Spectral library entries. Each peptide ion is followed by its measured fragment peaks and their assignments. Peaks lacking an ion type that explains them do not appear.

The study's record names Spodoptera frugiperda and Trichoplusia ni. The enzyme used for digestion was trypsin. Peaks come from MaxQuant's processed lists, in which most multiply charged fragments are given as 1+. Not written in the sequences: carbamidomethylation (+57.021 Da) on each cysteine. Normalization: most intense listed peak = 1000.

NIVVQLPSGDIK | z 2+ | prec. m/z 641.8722
• 129.102 57 "y1-H2O"
• 147.113 138 "y1"
• 200.140 1000 "a2"
• 228.134 651 "b2"
• 242.150 155 "QL internal"
• 260.197 166 "y2"
• 327.204 578 "b3"
• 357.142 195 "PSGD internal"
• 470.227 136 "PSGDI internal"
• 616.331 963 "y6"
• 729.416 320 "y7"
• 857.474 280 "y8"
• 956.541 668 "y9"
• 1055.615 782 "y10"
Assignment confidence: secure

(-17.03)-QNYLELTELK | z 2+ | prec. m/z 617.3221
• 129.102 101 "y1-H2O"
• 130.086 82 "y1-NH3"
• 136.076 733 "Imm-Y"
• 147.113 221 "y1"
• 215.139 104 "LT internal"
• 226.083 46 "b2"
• 231.097 45 "TE internal"
• 243.134 171 "LE internal"
• 260.198 221 "y2"
• 326.174 84 "ELT-H2O internal"
• 344.181 110 "ELT internal"
• 361.151 357 "a3"
• 371.230 90 "y3-H2O"
• 389.146 520 "b3"
• 389.238 107 "y3"
• 490.287 330 "y4"
• 502.230 135 "b4"
• 603.373 532 "y5"
• 714.405 133 "y6-H2O"
• 732.415 1000 "y6"
• 845.505 285 "y7"
Assignment confidence: secure

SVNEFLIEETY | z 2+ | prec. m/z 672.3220
• 120.081 123 "Imm-F"
• 136.076 392 "Imm-Y"
• 159.113 543 "a2"
• 182.081 1000 "y1"
• 187.108 188 "b2"
• 199.182 67 "LI-CO internal"
• 227.176 79 "LI internal"
• 231.096 131 "ET internal"
• 241.083 108 "EE-H2O internal"
• 243.135 201 "IE internal"
• 244.093 320 "NE internal"
• 259.091 163 "EE internal"
• 265.120 108 "y2-H2O"
• 283.129 833 "y2"
• 301.151 140 "b3"
• 342.130 172 "EET-H2O internal"
• 360.142 112 "EET internal"
• 372.180 120 "IEE internal"
• 390.206 79 "EFL internal"
• 391.162 501 "NEF internal"
• 394.160 150 "y3-H2O"
• 430.194 177 "b4"
• 473.226 73 "IEET internal"
• 504.246 234 "NEFL internal"
• 549.271 75 "a5"
• 559.249 307 "b5-H2O"
• 577.264 166 "b5"
• 636.296 70 "y5-H2O"
• 690.349 200 "b6"
Assignment confidence: secure